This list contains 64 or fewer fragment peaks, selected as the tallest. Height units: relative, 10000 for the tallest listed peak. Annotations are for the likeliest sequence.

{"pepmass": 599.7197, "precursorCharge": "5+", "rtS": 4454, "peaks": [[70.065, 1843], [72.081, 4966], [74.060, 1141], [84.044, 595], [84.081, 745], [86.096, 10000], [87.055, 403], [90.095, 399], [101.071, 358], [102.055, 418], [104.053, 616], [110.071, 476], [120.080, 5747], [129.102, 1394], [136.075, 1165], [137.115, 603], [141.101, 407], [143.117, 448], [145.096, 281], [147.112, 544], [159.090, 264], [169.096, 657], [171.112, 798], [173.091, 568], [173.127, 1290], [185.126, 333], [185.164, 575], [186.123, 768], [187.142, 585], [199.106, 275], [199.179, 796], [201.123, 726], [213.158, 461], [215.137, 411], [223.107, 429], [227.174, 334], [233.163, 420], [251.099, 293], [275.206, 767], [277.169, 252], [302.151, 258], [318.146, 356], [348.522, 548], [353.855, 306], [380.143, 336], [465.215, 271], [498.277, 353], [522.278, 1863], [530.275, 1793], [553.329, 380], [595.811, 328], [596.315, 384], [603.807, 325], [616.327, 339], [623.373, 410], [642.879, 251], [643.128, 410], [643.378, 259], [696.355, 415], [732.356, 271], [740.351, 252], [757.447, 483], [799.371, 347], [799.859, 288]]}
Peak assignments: 147.11: y1 | 74.06: y1++ | 275.21: y2 | 616.33: y5 | 522.28: y9++ | 348.52: y9+++ | 595.81: y10++ | 171.11: b2 | 318.15: b3 | 465.22: b4 | 740.35: b13++ | 129.10: y1-H2O | 143.12: a2 | 596.32: precursor-NH3^5 | 141.10: int. PA-CO | 169.10: int. PA | 185.16: int. VL-CO | 187.14: int. LT-CO | 199.18: int. LL-CO | 213.16: int. VL | 215.14: int. LT | 227.17: int. LL | 70.07: imm. P | 72.08: imm. V | 84.04: imm. E-H2O | 84.08: imm. K-NH3 | 86.10: imm. L/I | 87.06: imm. N | 102.06: imm. E | 104.05: imm. M | 120.08: imm. F
Interpretation: VAM[Oxidation]FLTDSNNIKEVLLFPAMKPEDKK
Confidence: likely
Not ruled out: VAMFLTDSNNIKEVLLFPAM[Oxidation]KPEDKK, long shot
The fragments leave the site open.
From protein: Lysine--tRNA ligase (KARS1, Q15046)
Organism: Homo sapiens
Precursor neutral mass: 2993.562 Da

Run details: Sample source (organism): Homo sapiens. Proteins were subjected to digestion with trypsin. Fragmentation by HCD.